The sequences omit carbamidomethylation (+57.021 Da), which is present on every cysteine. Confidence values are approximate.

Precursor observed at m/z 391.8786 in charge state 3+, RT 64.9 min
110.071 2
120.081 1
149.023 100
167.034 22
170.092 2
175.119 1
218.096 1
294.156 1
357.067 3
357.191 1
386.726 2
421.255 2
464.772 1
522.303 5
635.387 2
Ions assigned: y1 (175.119) | y3 (421.255) | y4 (522.303) | y5 (635.387) | y6++ (386.726) | y8++ (464.772) | a2 (218.096) | imm H (110.071) | imm F (120.081)
Rank 1: NMGVHITFVR
Estimated confidence: fairly confident, 90%
Calculated mass: 1172.6124 Da; Precursor error: +1.3 ppm; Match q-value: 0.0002; Protein's organism: Phaffia rhodozyma; Residues whose order the peaks leave open: N1-M2, G3-V4, F8-V9

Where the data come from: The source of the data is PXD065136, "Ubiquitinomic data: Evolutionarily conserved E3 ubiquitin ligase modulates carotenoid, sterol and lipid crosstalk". Sample species: Phaffia rhodozyma. Peptides were produced with trypsin as the protease. MS instrument: Q Exactive HF-X | fragmentation: HCD.